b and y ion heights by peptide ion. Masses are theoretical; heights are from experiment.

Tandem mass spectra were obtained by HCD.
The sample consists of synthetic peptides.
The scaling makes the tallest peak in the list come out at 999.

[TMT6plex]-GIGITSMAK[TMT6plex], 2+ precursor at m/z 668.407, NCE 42
287.192  999 b1
376.276  859 y1
400.276  420 b2
447.313  400 y2
457.297  899 b3
570.381  340 b4
578.353  190 y3
665.385  220 y4
671.429  220 b5
758.461  210 b6
766.433  260 y5
879.517  40 y6
889.501  120 b7
936.539  140 y7
1049.623  30 y8

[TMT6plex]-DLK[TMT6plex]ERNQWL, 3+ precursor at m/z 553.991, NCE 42
132.102  170 y1
318.181  150 y2
345.197  999 b1
408.273  799 b3++
458.281  220 b2
472.794  759 b4++
550.845  160 b5++
601.846  330 y7++
607.867  679 b6++
658.388  769 y8++
671.896  260 b7++
716.384  300 y5
845.426  80 y6

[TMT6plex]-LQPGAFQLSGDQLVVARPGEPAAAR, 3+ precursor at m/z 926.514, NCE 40
175.119  529 y1
246.156  40 y2
317.193  50 y3
343.254  939 b1
384.704  20 y8++
388.230  10 y4
462.754  20 y9++
471.313  999 b2
485.283  739 y5
498.273  30 y10++
547.807  30 y11++
568.366  10 b3
614.326  100 y6
625.387  170 b4
653.883  30 y13++
671.347  50 y7
696.424  430 b5
717.912  749 y14++
768.400  689 y8
775.426  30 y15++
803.937  60 y16++
843.493  240 b6
847.453  150 y17++
903.995  100 y18++
924.501  20 y9
968.024  60 y19++
971.551  290 b7
995.538  30 y10
1005.570  20 b17++
1041.558  90 y20++
1077.077  50 y21++
1084.635  100 b8
1094.607  30 y11
1105.587  90 y22++
1147.129  40 b20++
1154.114  589 y23++
1171.667  50 b9
1193.675  20 y12
1218.143  60 y24++
1228.689  20 b10
1266.692  10 b23++
1302.211  50 b24++
1306.759  10 y13
1343.716  110 b11
1434.818  50 y14
1471.774  30 b12
1584.858  10 b13
1693.898  20 y17

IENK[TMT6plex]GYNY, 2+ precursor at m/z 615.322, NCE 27
182.081  130 y1
243.134  240 b2
296.124  430 y2
357.177  70 b3
467.763  100 b6++
494.258  110 y6++
524.785  410 b7++
558.780  140 y7++
714.435  360 b4
771.456  250 b5
873.467  210 y5
934.520  999 b6
987.510  569 y6
1116.552  90 y7

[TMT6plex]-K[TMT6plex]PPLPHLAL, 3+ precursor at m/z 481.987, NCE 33
132.102  20 y1
203.139  40 y2
294.218  80 b1++
316.223  10 y3
342.744  50 b2++
447.812  999 b4++
453.282  20 y4
496.339  110 b5++
564.868  529 b6++
587.428  30 b1
621.410  20 b7++
857.524  20 y8
894.618  20 b4

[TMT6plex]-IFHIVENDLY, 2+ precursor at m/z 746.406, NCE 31
182.081  20 y1
295.165  30 y2
343.254  40 b1
420.271  150 b5++
484.792  180 b6++
490.323  100 b2
541.813  100 b7++
599.327  999 b8++
627.382  480 b3
655.869  50 b9++
740.466  290 b4
839.534  160 b5
968.577  60 b6
1082.620  10 b7
1197.646  50 b8

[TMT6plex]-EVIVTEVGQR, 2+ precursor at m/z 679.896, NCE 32
175.119  579 y1
303.178  70 y2
359.213  999 b1
360.199  130 y3
458.281  829 b2
459.267  959 y4
500.793  10 y9++
571.365  829 b3
588.310  90 y5
670.434  689 b4
689.358  360 y6
771.481  320 b5
788.426  460 y7
900.524  839 b6
901.510  749 y8
999.592  280 b7
1000.579  719 y9
1056.614  170 b8
1184.672  150 b9

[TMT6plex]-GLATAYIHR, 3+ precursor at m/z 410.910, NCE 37
156.593  60 y2++
175.119  539 y1
213.135  30 y3++
287.192  320 b1
294.666  30 y4++
312.178  480 y2
330.185  10 y5++
400.276  999 b2
425.262  549 y3
471.313  909 b3
572.361  579 b4
588.325  500 y4
643.398  250 b5
659.362  240 y5
760.410  50 y6
806.461  40 b6

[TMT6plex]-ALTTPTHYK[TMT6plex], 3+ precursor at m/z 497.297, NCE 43
301.207  420 b1
338.703  180 y3++
376.276  679 y1
389.226  20 y4++
414.291  450 b2
437.753  30 y5++
515.339  500 b3
539.339  999 y2
616.387  440 b4
676.398  170 y3
777.446  60 y4
814.487  90 b6
874.498  40 y5

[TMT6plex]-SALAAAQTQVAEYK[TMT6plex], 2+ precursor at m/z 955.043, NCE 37
317.202  380 b1
376.276  639 y1
388.239  759 b2
501.323  899 b3
539.339  639 y2
572.361  999 b4
643.398  819 b5
668.382  300 y3
714.435  480 b6
739.419  539 y4
838.487  260 y5
842.493  360 b7
943.541  160 b8
966.546  160 y6
1067.593  270 y7
1071.600  200 b9
1170.668  170 b10
1195.652  140 y8
1241.705  80 b11
1266.689  190 y9
1337.726  120 y10
1370.748  90 b12
1408.763  130 y11
1521.847  30 y12
1592.885  20 y13

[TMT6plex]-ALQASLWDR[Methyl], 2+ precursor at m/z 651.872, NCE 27
189.135  999 y1
301.207  270 b1
304.162  50 y2
414.291  200 b2
542.350  150 b3
613.387  120 b4
690.357  60 y5
700.419  140 b5
761.394  90 y6
813.503  210 b6
889.453  160 y7
999.582  80 b7
1002.537  230 y8
1114.609  749 b8

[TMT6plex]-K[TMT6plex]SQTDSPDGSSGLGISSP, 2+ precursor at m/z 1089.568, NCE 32
116.071  60 y1
203.103  60 y2
290.135  10 y3
587.428  50 b1
674.460  20 b2
687.867  40 b9++
717.378  20 y8
731.383  100 b10++
774.899  90 b11++
802.519  30 b3
803.410  380 b12++
859.952  410 b13++
888.462  999 b14++
903.566  30 b4
945.004  420 b15++
988.520  260 b16++
1018.593  330 b5
1032.036  150 b17++
1073.511  30 y12
1105.625  110 b6
1160.543  20 y13
1317.705  100 b8
1374.727  20 b9
1461.759  30 b10